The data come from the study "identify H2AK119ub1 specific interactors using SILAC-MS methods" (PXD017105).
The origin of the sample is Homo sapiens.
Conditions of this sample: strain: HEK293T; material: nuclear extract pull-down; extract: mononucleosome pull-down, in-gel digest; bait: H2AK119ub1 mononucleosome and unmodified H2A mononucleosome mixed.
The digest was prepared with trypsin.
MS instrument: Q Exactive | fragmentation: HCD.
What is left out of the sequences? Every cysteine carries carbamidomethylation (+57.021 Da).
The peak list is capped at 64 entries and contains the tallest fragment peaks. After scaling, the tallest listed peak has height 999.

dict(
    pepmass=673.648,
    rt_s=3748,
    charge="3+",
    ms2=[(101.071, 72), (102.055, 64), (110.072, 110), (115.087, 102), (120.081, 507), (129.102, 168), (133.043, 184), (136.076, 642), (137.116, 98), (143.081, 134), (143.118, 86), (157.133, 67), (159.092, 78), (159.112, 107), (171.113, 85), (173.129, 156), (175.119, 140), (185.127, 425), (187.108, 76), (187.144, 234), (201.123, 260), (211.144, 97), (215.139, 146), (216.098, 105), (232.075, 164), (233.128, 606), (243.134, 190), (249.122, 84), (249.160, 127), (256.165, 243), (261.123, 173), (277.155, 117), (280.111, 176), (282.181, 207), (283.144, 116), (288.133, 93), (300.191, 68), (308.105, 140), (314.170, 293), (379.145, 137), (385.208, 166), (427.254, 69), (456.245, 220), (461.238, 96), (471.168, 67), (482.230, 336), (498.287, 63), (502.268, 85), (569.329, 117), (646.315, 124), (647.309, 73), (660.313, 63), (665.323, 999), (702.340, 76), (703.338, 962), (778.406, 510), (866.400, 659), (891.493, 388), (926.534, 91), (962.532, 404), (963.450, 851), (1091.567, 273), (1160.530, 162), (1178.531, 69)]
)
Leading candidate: LSVACFYGGTPYGGQFER(+10)
Assignment confidence: confident, 99%
Elemental formula: C85[13C]6H129N19[15N]4O27S; Theoretical neutral mass: 2017.9232 Da; Backbone bonds with an ion: 9 of 17; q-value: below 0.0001; Protein match: Nucleolar RNA helicase 2 (DDX21, Q9NR30); Residues: 287-304; Neutral mass: 2017.922 Da
What each peak is: 101.07 immonium Q; 102.06 immonium E; 120.08 immonium F; 133.04 immonium C(cam); 136.08 immonium Y; 143.12 VA-CO internal; 159.11 SV-CO internal; 171.11 VA internal; 173.13 a2; 185.13 y1; 187.11 SV internal; 201.12 b2; 216.10 GGT internal; 232.08 AC internal; 233.13 PY-CO internal; 261.12 PY internal; 280.11 CF-CO internal; 282.18 b3-H2O; 300.19 b3; 308.11 CF internal; 314.17 y2; 379.15 ACF internal; 461.24 y3; 471.17 CFY internal; 482.23 y8²⁺; 646.32 y5; 660.31 b6-H2O; 703.34 y6; 866.40 y7; 963.45 y8; 1160.53 y11-H2O